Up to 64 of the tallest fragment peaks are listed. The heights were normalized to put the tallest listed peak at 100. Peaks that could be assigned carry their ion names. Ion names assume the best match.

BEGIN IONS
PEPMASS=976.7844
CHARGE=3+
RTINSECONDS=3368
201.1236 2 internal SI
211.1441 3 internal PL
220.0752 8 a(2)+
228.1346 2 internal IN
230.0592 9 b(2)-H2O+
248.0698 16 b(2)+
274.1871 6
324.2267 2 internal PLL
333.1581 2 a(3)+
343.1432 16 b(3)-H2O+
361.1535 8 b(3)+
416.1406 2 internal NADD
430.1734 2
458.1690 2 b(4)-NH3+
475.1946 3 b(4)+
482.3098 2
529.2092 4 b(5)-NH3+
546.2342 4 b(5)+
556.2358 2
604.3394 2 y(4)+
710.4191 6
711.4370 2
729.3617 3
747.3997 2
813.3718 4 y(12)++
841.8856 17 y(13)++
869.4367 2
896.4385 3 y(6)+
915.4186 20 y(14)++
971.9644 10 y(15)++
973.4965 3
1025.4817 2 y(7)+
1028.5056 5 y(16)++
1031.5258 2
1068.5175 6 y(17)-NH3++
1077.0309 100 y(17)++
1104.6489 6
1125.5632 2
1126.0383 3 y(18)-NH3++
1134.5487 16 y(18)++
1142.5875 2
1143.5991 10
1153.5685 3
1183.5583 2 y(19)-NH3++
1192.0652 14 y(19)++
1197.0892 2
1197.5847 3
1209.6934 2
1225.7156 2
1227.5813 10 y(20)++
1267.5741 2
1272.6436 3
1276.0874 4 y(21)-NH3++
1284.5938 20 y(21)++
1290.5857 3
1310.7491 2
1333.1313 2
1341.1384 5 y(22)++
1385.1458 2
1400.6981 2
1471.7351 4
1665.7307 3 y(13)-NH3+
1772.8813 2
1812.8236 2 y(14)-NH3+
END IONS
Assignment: C[Carbamidomethyl]SINADDPLLFGPTC[Carbamidomethyl]LEEYELC[Carbamidomethyl]RR
P(correct): 99%
Runners-up: none
Molecular formula: C124H194N34O42S3
Mass error: +2.1 ppm
Bond coverage: 14 of 23
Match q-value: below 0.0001
Species: Frankia alni
Measured neutral mass: 2927.331 Da
Order not fixed by the main ion series: C1-S2, P13-E17, Y19-E20, L21-R24

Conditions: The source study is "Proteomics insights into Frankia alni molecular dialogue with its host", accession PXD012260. The sample originates from Frankia alni ACN14a. Experimental condition: strain: ACN14a. Protease: trypsin. Source instrument: Q Exactive.